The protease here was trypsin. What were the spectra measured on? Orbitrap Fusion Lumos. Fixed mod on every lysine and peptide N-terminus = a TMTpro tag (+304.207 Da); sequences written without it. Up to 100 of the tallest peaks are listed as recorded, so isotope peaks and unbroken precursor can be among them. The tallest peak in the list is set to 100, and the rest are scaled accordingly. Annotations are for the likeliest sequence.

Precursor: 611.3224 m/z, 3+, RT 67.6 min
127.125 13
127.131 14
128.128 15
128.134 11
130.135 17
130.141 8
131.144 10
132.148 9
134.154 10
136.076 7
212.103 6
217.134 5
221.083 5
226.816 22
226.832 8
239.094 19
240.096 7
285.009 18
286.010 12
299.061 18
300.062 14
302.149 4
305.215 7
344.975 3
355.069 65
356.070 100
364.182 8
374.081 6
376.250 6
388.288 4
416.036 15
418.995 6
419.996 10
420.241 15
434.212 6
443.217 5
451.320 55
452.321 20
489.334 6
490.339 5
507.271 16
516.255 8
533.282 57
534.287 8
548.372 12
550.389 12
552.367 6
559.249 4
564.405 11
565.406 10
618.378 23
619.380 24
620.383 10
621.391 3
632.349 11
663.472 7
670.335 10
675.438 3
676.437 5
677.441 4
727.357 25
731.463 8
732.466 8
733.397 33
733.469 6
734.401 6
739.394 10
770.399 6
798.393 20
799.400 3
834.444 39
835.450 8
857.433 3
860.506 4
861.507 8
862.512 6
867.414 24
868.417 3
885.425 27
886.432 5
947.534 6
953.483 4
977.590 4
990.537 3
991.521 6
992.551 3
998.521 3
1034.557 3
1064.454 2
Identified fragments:
m/z 533.282: y4
m/z 632.349: y5
m/z 733.397: y6
m/z 834.444: y7
m/z 947.534: y8
m/z 1034.557: y9
m/z 420.241: b1
m/z 507.271: b2
m/z 670.335: b3
m/z 727.357: b4
m/z 798.393: b5
m/z 885.425: b6
m/z 516.255: y4-NH3
m/z 867.414: b6-H2O
m/z 770.399: a5
m/z 857.433: a6
m/z 136.076: imm Y
m/z 305.215: whole tag
m/z 127.125: reporter ion
m/z 127.131: reporter ion
m/z 128.128: reporter ion
m/z 128.134: reporter ion
m/z 130.135: reporter ion
m/z 130.141: reporter ion
m/z 131.144: reporter ion
m/z 132.148: reporter ion
m/z 134.154: reporter ion
m/z 534.287: y4 M+1
m/z 734.401: y6 M+1
m/z 799.400: b5 M+1
m/z 835.450: y7 M+1
m/z 868.417: b6-H2O M+1
m/z 886.432: b6 M+1
Top candidate: N(deam)SYGASLTTVPNFR - very high
Modified residues: deamidation on N1 | Calculated monoisotopic mass: 1830.9437 Da | Cleavages seen: 10 of 13 | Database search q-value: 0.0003 | Protein's organism: Bdellovibrio bacteriovorus | Precursor neutral mass: 1830.945 Da | Stretches of unproven order: P11-R14